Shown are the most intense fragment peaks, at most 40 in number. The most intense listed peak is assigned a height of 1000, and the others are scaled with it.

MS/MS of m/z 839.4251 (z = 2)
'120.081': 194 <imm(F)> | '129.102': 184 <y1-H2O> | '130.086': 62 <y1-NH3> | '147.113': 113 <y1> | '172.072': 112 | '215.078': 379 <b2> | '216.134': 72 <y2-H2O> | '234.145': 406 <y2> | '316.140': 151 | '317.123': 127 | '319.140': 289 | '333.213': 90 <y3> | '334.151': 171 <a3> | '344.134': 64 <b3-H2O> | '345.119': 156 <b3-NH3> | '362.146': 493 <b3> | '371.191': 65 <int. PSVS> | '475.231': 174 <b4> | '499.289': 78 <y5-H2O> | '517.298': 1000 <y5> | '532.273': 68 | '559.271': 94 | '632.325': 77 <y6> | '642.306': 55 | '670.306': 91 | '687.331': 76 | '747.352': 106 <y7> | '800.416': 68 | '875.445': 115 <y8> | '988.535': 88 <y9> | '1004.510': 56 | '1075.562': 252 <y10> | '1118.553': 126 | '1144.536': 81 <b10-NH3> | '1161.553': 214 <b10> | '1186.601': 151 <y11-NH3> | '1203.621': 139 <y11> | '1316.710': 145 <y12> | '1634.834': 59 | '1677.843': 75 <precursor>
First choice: [+43.0058]-NGFIQSLKDDPSVSK
Match confidence: high
Modifications: carbamylation on the N-terminus | Chemical formula: C72H116N20O26 | Calculated mass: 1676.8370 Da | Backbone bonds with an ion: 12 of 14 | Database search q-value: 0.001 | Protein match: Immunoglobulin G-binding protein A (spa, P38507) | Precursor neutral mass: 1676.836 Da | Order not shown by the fragments: N1-G2, P11-S12

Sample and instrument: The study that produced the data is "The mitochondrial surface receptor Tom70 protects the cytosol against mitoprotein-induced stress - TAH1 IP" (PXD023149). Sample species: Saccharomyces cerevisiae. Conditions of this sample: material: cell lysate; extract: GFP-Trap immunoprecipitate. The peptides result from digestion with trypsin. Acquisition instrument: Q Exactive HF. Fragments with a clear isotope pattern were recalculated as singly charged ions.